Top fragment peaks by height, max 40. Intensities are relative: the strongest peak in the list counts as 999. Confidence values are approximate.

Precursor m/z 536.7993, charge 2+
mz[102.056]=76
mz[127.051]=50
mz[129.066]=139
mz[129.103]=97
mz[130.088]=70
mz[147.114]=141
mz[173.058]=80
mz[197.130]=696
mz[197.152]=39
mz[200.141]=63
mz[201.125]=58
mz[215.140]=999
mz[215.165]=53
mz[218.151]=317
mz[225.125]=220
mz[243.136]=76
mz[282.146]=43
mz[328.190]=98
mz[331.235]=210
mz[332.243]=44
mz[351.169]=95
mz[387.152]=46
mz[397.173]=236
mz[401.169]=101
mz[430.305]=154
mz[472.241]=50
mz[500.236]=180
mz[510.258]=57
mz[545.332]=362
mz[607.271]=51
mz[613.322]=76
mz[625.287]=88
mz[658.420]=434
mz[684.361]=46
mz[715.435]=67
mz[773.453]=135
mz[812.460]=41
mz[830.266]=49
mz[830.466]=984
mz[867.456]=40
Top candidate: EIGDLDVIAK
Estimated probability: 99%
PTMs: none
Formula: C47H81N11O17
Calculated mass: 1071.5812 Da
Mass error: +2.7 ppm
Share of listed intensity explained: 75%
Bonds covered: 8 of 9
Neutral mass: 1071.584 Da
Cleavage: one end was not made by the enzyme
Order not shown by the fragments: E1-I2
Matched peaks:
mz[102.056]=76 = a(1)
mz[127.051]=50 = ?
mz[129.066]=139 = ?
mz[129.103]=97 = y(1)-H2O
mz[130.088]=70 = y(1)-NH3
mz[147.114]=141 = y(1)
mz[173.058]=80 = int(GD)
mz[197.130]=696 = ?
mz[197.152]=39 = ?
mz[200.141]=63 = y(2)-H2O
mz[201.125]=58 = y(2)-NH3
mz[215.140]=999 = a(2)
mz[215.165]=53 = ?
mz[218.151]=317 = y(2)
mz[225.125]=220 = b(2)-H2O
mz[243.136]=76 = b(2)
mz[282.146]=43 = b(3)-H2O
mz[328.190]=98 = int(LDV)
mz[331.235]=210 = y(3)
mz[332.243]=44 = ?
mz[351.169]=95 = ?
mz[387.152]=46 = ?
mz[397.173]=236 = b(4)-H2O
mz[401.169]=101 = int(GDLD)
mz[430.305]=154 = y(4)
mz[472.241]=50 = ?
mz[500.236]=180 = ?
mz[510.258]=57 = b(5)-H2O
mz[545.332]=362 = y(5)
mz[607.271]=51 = ?
mz[613.322]=76 = ?
mz[625.287]=88 = b(6)-H2O
mz[658.420]=434 = y(6)
mz[684.361]=46 = ?
mz[715.435]=67 = ?
mz[773.453]=135 = y(7)
mz[812.460]=41 = y(8)-H2O
mz[830.266]=49 = ?
mz[830.466]=984 = y(8)
mz[867.456]=40 = ?

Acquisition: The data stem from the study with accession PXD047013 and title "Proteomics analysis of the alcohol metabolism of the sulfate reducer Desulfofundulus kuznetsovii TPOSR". Taxon: Desulfofundulus sp. TPOSR. Experimental condition: strain: TPOSR (DSM 110707); genome: GCF_011393055.1; material: cells; treatment: methanol (20 mM) as electron donor; time: mid-exponential phase. The digesting enzyme was trypsin. The measurements used Orbitrap Exploris 480 as the mass spectrometer and HCD for fragmentation.